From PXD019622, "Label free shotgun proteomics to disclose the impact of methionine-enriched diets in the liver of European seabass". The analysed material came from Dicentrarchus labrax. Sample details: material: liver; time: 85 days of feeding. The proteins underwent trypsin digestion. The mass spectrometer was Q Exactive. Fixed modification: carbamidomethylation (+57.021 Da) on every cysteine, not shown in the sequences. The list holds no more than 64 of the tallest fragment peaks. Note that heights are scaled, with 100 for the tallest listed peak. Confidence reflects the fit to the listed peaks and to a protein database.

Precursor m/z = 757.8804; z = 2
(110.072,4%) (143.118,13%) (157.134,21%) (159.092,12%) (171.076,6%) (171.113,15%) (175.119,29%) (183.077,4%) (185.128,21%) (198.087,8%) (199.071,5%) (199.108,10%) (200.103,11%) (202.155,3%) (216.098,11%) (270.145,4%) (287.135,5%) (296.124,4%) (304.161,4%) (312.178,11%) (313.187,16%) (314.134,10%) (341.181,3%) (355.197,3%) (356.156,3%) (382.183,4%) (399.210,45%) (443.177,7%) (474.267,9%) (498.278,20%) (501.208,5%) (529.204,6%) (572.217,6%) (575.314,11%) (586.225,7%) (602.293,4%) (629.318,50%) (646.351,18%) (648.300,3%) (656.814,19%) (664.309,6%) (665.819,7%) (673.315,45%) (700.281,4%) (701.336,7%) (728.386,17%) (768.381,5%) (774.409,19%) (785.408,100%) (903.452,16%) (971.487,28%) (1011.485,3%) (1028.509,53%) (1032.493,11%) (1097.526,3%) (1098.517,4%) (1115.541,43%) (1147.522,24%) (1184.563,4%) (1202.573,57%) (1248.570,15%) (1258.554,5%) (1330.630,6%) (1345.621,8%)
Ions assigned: 175.119: y(1) +R, 312.178: y(2) +H, 399.210: y(3) +S, 498.278: y(4) +V, 629.318: y(5) +M, 728.386: y(6) +V, 785.408: y(7) +G, 971.487: y(8) +W, 1028.509: y(9) +G, 1115.541: y(10) +S, 1202.573: y(11) +S, 1330.630: y(12) +Q, 665.819: y(12)^2, 701.336: y(13)^2 +A, 185.128: b(2) +LA, 313.187: b(3) +Q, 382.183: y(3)-17, 768.381: y(7)-17, 1011.485: y(9)-17, 1097.526: y(10)-18, 1098.517: y(10)-17, 1184.563: y(11)-18, 656.814: y(12)-18^2, 157.134: a(2), 198.087: internal QS-18, 200.103: internal AQ, 216.098: internal QS, 287.135: internal AQS, 110.072: imm. H, 159.092: imm. W
Peptide: LAQSSGWGVMVSHR
Assignment confidence: 0.99
Mods: none
Chemical formula: C65H103N21O19S
Calculated monoisotopic mass: 1513.7460 Da
Share of listed intensity explained: 66%
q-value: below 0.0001